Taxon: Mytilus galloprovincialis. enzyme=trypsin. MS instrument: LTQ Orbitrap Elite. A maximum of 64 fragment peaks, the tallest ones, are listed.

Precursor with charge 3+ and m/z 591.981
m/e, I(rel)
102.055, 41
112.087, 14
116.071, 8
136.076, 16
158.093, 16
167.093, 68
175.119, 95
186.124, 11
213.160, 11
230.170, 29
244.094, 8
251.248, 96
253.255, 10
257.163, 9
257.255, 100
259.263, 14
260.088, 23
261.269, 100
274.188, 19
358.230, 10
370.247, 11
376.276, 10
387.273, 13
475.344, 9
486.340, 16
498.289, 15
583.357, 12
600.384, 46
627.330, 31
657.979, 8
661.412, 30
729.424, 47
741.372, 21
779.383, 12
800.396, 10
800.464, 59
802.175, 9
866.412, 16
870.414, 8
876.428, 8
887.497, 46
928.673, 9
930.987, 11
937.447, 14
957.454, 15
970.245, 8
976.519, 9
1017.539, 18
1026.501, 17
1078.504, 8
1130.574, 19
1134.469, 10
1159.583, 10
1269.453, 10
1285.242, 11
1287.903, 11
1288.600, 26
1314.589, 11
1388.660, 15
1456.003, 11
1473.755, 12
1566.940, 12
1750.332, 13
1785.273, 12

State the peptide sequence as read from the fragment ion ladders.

Neutral mass 1772.921 Da (precursor m/z 591.981, 3+).

Here is the y series, read from the C-terminus and starting from water plus a proton (19.018):
y1 175.119: +156.101 = R
y2 274.188: +99.069 = V
y3 387.273: +113.085 = L/I
y4 486.340: +99.067 = V
y5 600.384: +114.044 = N
y6 729.424: +129.040 = E
y7 800.464: +71.040 = A
y8 887.497: +87.033 = S
y10 1130.574: +243.077 = perhaps D + Q, or E + N (order unknown)
y12 1388.660: +258.086 = possibly E + E
Final y -> MH+: 385.27 = R with the terminal +229.16

The steps fix [TMT6plex]-R[gap 258.086][gap 243.077]SAENVLVR, where a mass stands for residues that they leave open. Read L as L or I.

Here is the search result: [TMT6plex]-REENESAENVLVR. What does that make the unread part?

EE accounts for the 258.086 gap (calc. 258.085).
NE accounts for the 243.077 gap (calc. 243.086).
Whole peptide: calculated 1772.922 Da, measured 1772.921.

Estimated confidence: high
What each peak is: 102.055 -> immonium E; 112.087 -> immonium R-NH3; 158.093 -> y1-NH3; 175.119 -> y1; 230.170 -> intact tag; 257.163 -> y2-NH3; 274.188 -> y2; 370.247 -> y3-NH3; 387.273 -> y3; 486.340 -> y4; 498.289 -> b2-NH3; 583.357 -> y5-NH3; 600.384 -> y5; 627.330 -> b3-NH3; 729.424 -> y6; 741.372 -> b4-NH3; 800.464 -> y7; 870.414 -> b5-NH3; 887.497 -> y8; 957.454 -> b6-NH3; 1130.574 -> y10; 1288.600 -> b9; 1388.660 -> y12